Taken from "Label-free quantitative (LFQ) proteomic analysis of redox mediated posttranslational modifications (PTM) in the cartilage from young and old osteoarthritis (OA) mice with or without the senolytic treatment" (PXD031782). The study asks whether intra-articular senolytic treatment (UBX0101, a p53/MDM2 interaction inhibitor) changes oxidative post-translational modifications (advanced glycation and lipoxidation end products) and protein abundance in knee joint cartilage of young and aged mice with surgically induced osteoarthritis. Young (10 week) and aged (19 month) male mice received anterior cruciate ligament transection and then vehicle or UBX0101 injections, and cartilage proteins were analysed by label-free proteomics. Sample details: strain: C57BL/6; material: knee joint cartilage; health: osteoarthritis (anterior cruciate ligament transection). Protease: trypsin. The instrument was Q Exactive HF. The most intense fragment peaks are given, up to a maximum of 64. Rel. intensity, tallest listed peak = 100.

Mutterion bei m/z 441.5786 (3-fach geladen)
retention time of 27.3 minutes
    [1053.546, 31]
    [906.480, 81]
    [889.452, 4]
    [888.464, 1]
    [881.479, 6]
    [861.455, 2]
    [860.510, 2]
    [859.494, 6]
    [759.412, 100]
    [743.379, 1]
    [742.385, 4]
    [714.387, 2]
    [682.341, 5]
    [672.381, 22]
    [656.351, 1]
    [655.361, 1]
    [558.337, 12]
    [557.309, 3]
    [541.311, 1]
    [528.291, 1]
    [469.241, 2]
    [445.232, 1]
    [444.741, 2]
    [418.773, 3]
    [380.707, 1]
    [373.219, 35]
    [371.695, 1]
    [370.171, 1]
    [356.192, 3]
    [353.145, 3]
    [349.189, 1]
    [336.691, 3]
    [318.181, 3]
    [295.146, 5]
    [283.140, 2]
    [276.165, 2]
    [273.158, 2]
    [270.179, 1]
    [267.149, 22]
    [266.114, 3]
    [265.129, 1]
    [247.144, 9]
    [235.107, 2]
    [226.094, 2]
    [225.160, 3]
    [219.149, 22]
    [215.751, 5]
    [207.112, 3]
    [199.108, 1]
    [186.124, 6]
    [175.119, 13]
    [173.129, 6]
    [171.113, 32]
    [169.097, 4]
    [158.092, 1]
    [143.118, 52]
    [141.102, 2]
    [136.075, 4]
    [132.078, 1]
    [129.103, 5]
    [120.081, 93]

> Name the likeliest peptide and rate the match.
VAVFFSNK[Carbamidomethyl]PTR
Certainty: 0.90

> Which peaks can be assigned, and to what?
120.08: imm. F
143.12: a2
158.09: y1-NH3
171.11: b2
175.12: y1
199.11: int(PT)
207.11: int(FS-CO)
219.15: int(VF-CO)
235.11: int(FS)
247.14: int(VF)
267.15: int(FF-CO)
270.18: b3
276.17: y2
295.15: int(FF)
318.18: int(AVF)
336.69: y5++
356.19: y3-NH3
371.70: y6-NH3++
373.22: y3
444.74: y7-H2O++
445.23: y7-NH3++
541.31: y4-NH3
558.34: y4
655.36: y5-NH3
672.38: y5
742.39: y6-NH3
759.41: y6
888.46: y7-H2O
889.45: y7-NH3
906.48: y7
1053.55: y8

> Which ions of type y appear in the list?
y1, y2, y3, y4, y5, y6, y7 and y8.

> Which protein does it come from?
Collagen alpha-3(VI) chain (Col6a3, E9PWQ3), residues 2508 to 2518.